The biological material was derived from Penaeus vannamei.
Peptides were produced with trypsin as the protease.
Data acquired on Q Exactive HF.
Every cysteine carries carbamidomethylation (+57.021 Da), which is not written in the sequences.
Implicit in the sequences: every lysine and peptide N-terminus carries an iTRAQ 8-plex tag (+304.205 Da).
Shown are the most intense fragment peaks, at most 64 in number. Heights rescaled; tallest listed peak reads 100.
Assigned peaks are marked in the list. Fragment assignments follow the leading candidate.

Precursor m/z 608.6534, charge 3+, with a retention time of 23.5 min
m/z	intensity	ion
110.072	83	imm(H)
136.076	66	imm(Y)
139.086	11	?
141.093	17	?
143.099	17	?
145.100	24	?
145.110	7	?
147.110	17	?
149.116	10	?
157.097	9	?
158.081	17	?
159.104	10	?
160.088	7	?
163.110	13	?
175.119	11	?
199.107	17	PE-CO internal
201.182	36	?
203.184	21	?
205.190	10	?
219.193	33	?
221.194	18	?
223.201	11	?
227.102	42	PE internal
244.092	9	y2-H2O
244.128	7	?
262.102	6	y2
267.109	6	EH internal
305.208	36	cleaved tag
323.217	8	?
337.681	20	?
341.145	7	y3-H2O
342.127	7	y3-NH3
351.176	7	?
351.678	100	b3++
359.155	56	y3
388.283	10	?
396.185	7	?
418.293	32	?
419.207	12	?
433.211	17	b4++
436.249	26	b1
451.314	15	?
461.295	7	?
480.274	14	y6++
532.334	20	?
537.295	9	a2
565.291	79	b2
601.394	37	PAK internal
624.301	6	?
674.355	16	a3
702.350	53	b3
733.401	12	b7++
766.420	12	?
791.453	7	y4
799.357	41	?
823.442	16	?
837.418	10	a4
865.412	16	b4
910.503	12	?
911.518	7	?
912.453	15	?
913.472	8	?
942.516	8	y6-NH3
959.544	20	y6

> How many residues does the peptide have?
Length: 10 residues.

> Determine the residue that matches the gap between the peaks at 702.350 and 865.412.
Difference 163.062, in line with tyrosine (Y) (residue mass 163.063).

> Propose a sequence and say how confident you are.
MEHYPAKPEN 99%